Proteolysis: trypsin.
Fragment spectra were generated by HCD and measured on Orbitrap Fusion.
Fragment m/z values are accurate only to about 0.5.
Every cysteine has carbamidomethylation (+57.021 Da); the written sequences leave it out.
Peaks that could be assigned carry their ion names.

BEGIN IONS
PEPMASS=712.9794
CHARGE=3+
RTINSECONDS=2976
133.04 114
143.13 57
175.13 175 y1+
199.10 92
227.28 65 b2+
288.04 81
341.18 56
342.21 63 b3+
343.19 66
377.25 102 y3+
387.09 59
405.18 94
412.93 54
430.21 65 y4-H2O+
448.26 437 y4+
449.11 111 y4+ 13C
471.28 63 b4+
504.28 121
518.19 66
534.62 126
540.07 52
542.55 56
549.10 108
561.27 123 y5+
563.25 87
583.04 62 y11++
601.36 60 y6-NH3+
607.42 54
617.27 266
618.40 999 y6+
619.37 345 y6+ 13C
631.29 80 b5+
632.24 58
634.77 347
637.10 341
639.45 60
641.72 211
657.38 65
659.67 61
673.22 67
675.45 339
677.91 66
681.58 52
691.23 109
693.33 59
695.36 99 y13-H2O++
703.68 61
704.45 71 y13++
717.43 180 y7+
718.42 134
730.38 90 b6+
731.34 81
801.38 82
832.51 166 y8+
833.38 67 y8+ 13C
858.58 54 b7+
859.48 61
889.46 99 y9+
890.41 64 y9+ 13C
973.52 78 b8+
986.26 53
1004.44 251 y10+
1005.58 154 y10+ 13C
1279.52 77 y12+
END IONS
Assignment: LLDECVQDCN[+0.9840]GDVGLASDR
Reliability: fairly high
Modifications: deamidation on N10; Molecular formula: C84H137N25O36S2; Calculated mass: 2135.9099 Da; Error: +3.0 ppm; Cleavages seen: 16 of 18; Neutral mass: 2135.916 Da; Residues the ladder does not order: S17-D18